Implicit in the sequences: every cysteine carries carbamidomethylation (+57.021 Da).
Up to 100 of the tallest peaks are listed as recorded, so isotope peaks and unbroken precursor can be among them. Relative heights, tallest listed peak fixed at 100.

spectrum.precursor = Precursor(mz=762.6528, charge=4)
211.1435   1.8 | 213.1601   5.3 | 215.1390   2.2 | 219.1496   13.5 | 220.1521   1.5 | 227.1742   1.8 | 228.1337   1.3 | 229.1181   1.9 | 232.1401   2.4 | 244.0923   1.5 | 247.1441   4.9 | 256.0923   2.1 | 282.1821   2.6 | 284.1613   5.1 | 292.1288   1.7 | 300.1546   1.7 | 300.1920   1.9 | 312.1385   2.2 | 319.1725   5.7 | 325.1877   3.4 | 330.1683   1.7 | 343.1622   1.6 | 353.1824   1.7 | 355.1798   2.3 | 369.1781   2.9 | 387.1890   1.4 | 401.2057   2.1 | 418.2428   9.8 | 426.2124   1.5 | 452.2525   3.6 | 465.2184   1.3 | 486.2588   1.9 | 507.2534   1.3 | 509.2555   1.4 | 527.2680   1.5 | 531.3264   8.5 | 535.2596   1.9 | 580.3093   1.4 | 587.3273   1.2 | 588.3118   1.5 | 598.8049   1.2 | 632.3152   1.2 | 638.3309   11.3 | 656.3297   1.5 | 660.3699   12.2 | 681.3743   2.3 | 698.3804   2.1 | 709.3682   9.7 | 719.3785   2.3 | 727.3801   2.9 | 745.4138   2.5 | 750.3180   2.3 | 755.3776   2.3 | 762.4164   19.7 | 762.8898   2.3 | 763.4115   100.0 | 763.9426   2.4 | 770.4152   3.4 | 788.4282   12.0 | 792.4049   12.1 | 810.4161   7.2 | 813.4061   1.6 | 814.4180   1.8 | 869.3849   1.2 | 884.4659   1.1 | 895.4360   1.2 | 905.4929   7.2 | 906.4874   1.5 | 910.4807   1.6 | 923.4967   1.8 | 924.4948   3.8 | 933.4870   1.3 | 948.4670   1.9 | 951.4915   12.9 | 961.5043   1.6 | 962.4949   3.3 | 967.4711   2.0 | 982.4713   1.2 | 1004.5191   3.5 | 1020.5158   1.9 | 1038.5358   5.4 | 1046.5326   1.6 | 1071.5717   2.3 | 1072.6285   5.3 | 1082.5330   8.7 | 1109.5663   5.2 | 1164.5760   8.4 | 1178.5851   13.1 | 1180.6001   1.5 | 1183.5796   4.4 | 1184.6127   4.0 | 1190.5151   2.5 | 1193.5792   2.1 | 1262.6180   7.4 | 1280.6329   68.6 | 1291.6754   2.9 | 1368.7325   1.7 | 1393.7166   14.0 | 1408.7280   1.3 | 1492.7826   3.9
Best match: FVPVSPAWATIDASLVLPTMYQEIVSGR (near certain)
Formula: C141H219N33O40S; Calculated monoisotopic mass: 3046.5838 Da; Intensity explained: 46%; Backbone bonds with an ion: 14 of 27; Organism: Streptomyces rimosus; Measured neutral mass: 3046.582 Da; Stretches of unproven order: F1-V2, P3-W8, A9-L15, G27-R28
Interpreted peaks:
ion	m/z
int. LP	211.1435
int. LV	213.1601
int. TI	215.1390
a2	219.1496
a2 13C	220.1521
int. ID	229.1181
y2	232.1401
b2	247.1441
int. SLV-H2O	282.1821
int. PVS	284.1613
int. YQ	292.1288
int. IDA	300.1546
int. SLV	300.1920
y3	319.1725
int. TID	330.1683
int. PAW	355.1798
int. IDAS	387.1890
int. ATID	401.2057
y4	418.2428
int. PAWA	426.2124
int. PVSPA	452.2525
y5	531.3264
int. PVSPAW	638.3309
y6	660.3699
int. PTMYQE	750.3180
y7-H2O	770.4152
y7	788.4282
b8	884.4659
y8-H2O	933.4870
y8	951.4915
b10-H2O	1038.5358
y9	1082.5330
y10	1183.5796
y11-H2O	1262.6180
y11	1280.6329
y12	1393.7166
y13	1492.7826

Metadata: Derived from Streptomyces rimosus subsp. rimosus. Recorded for this sample: material: cells. Proteins were proteolysed with trypsin. Which instrument? Q Exactive HF. Fragments with a clear isotope pattern were recalculated as singly charged ions.